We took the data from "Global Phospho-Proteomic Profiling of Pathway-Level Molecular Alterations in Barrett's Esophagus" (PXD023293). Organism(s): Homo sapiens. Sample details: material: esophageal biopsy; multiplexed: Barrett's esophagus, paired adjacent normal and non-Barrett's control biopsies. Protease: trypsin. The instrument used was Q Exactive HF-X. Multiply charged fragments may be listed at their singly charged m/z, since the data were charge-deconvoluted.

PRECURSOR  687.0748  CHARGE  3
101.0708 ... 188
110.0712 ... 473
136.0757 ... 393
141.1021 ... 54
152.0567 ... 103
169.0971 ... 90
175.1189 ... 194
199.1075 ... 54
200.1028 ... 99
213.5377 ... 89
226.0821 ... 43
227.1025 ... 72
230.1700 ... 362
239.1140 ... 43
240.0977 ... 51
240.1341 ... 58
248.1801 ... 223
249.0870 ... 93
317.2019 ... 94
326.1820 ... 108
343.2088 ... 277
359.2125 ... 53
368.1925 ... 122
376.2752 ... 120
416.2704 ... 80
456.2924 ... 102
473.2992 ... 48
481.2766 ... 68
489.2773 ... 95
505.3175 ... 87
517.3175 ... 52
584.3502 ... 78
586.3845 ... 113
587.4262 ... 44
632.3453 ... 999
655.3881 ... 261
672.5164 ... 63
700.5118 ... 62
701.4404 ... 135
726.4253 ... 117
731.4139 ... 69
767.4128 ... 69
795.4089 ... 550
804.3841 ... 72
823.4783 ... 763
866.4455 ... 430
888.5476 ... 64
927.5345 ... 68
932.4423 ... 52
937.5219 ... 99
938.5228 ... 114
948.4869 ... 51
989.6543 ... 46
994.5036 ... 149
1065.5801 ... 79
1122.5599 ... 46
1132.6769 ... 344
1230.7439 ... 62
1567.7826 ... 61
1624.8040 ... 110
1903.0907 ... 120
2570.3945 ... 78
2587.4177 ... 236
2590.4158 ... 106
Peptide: (tmt)-K(tmt)IPGYDPEPVEK(tmt)
ID confidence: 90%
Other possibilities: -
Chemical formula: C87[13C]12H158N17[15N]3O26
Error: +2.7 ppm
Explained intensity: 17%
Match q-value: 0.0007
Protein: Nucleolar MIF4G domain-containing protein 1 (NOM1, Q5C9Z4)
Precursor neutral mass: 2058.203 Da
Order taken from the database: P3-D6, P7-E8, P9-V10
Peak identities:
101.0708 ... 188 "unassigned"
110.0712 ... 473 "unassigned"
136.0757 ... 393 "Imm-Y"
141.1021 ... 54 "unassigned"
152.0567 ... 103 "unassigned"
169.0971 ... 90 "unassigned"
175.1189 ... 194 "unassigned"
199.1075 ... 54 "unassigned"
200.1028 ... 99 "unassigned"
213.5377 ... 89 "unassigned"
226.0821 ... 43 "unassigned"
227.1025 ... 72 "unassigned"
230.1700 ... 362 "intact tag"
239.1140 ... 43 "unassigned"
240.0977 ... 51 "unassigned"
240.1341 ... 58 "unassigned"
248.1801 ... 223 "unassigned"
249.0870 ... 93 "unassigned"
317.2019 ... 94 "unassigned"
326.1820 ... 108 "unassigned"
343.2088 ... 277 "unassigned"
359.2125 ... 53 "unassigned"
368.1925 ... 122 "unassigned"
376.2752 ... 120 "y1+"
416.2704 ... 80 "unassigned"
456.2924 ... 102 "unassigned"
473.2992 ... 48 "unassigned"
481.2766 ... 68 "unassigned"
489.2773 ... 95 "unassigned"
505.3175 ... 87 "y2+"
517.3175 ... 52 "unassigned"
584.3502 ... 78 "unassigned"
586.3845 ... 113 "unassigned"
587.4262 ... 44 "b1+"
632.3453 ... 999 "unassigned"
655.3881 ... 261 "unassigned"
672.5164 ... 63 "a2+"
700.5118 ... 62 "b2+"
701.4404 ... 135 "y4+"
726.4253 ... 117 "unassigned"
731.4139 ... 69 "unassigned"
767.4128 ... 69 "unassigned"
795.4089 ... 550 "unassigned"
804.3841 ... 72 "unassigned"
823.4783 ... 763 "unassigned"
866.4455 ... 430 "unassigned"
888.5476 ... 64 "unassigned"
927.5345 ... 68 "y6+"
932.4423 ... 52 "unassigned"
937.5219 ... 99 "unassigned"
938.5228 ... 114 "unassigned"
948.4869 ... 51 "unassigned"
989.6543 ... 46 "unassigned"
994.5036 ... 149 "unassigned"
1065.5801 ... 79 "unassigned"
1122.5599 ... 46 "unassigned"
1132.6769 ... 344 "b6+"
1230.7439 ... 62 "unassigned"
1567.7826 ... 61 "unassigned"
1624.8040 ... 110 "unassigned"
1903.0907 ... 120 "unassigned"
2570.3945 ... 78 "unassigned"
2587.4177 ... 236 "unassigned"
2590.4158 ... 106 "unassigned"